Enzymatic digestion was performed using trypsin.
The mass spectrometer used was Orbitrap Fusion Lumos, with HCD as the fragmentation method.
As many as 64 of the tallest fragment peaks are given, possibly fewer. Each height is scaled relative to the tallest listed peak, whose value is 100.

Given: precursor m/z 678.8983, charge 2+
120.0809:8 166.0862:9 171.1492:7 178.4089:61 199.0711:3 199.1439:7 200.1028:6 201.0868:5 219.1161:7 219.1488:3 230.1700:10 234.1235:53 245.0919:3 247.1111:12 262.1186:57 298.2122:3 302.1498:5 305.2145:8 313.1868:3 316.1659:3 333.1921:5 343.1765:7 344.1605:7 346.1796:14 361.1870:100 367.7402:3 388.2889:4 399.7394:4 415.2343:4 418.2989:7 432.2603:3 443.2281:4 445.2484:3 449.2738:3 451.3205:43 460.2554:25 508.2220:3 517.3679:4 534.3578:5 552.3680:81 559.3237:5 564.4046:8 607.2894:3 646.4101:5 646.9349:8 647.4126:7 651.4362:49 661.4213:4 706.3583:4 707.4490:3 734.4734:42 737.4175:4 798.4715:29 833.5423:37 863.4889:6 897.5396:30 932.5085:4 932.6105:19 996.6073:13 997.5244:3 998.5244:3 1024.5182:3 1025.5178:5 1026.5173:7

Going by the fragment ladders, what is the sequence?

The precursor at m/z 678.8983 with charge 2+ has a neutral mass of 1355.782 Da.

Starting from water plus a proton (19.018), the y series reads from the C-terminus:
y1 451.3205: +432.3027 = K(+304.21)
y2 552.3680: +101.0475 = T
y3 651.4362: +99.0682 = V
y4 798.4715: +147.0353 = M(+15.99)
y5 897.5396: +99.0681 = V
y6 996.6073: +99.0677 = V
From the last y ion to the whole peptide (MH+): 360.18 = a gap (residues unknown)

b ions: N-terminus first, starting mass one proton (1.007):
b2 262.1186: +261.1113 = a gap consistent with F + N
b3 361.1870: +99.0684 = V
b4 460.2554: +99.0684 = V
b5 559.3237: +99.0683 = V
b6 706.3583: +147.0346 = M(+15.99)
From the final b ion to the full peptide (MH+, water subtracted): 632.42 = a gap (residues unknown)

The steps fix <gap 261.1113>VVVM[Oxidation]VTK[TMTpro], where a mass stands for residues that they leave open.

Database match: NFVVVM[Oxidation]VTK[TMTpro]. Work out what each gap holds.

NF weighs 261.111, for the gap of 261.1113.
Its calculated mass is 1355.781 Da, and the precursor gives 1355.782.

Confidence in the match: 0.99
Fragment matches:
120.0809,imm. F
171.1492,int. VV-CO
199.1439,int. VV
219.1161,int. VM[Oxidation]-CO
234.1235,a2
245.0919,b2-NH3
247.1111,int. VM[Oxidation]
262.1186,b2
298.2122,int. VVV
305.2145,intact tag
333.1921,a3
343.1765,b3-H2O
344.1605,b3-NH3
346.1796,int. VVM[Oxidation]
361.1870,b3
367.7402,y4-CH4SO^2
399.7394,y4^2
432.2603,a4
443.2281,b4-NH3
445.2484,int. VVVM[Oxidation]
449.2738,y5^2
451.3205,y1
460.2554,b4
534.3578,y2-H2O
552.3680,y2
559.3237,b5
651.4362,y3
706.3583,b6
734.4734,y4-CH4SO
798.4715,y4
833.5423,y5-CH4SO
897.5396,y5
932.6105,y6-CH4SO
996.6073,y6